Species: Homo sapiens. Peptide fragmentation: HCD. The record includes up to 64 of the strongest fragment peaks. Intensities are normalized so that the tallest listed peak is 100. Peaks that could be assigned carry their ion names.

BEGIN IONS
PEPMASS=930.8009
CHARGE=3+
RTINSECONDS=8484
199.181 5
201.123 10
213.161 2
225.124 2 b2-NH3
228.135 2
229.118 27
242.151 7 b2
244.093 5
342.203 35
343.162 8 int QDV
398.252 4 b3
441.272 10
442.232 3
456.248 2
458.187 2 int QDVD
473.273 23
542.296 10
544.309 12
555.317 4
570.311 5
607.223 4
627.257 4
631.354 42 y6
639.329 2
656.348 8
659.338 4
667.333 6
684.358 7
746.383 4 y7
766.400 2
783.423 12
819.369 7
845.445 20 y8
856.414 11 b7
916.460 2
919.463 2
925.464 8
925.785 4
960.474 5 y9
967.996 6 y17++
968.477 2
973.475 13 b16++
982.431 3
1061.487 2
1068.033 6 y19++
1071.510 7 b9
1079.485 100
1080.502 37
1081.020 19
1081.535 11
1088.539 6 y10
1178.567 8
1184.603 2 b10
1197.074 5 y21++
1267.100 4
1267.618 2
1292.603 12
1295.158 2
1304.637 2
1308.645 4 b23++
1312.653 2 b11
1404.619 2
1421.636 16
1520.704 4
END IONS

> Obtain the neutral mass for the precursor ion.
(m/z − 1.00728) × 3 = 2789.381 Da.

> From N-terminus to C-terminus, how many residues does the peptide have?
It has 24 residues.

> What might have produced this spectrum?
LQREEAENTLQSFRQDVDNASLAR
Assignment confidence: secure

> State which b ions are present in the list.
b2, b3, b7, b9, b10, b11, b16 and b23.

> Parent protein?
Vimentin (VIM, P08670), residues 194 to 217.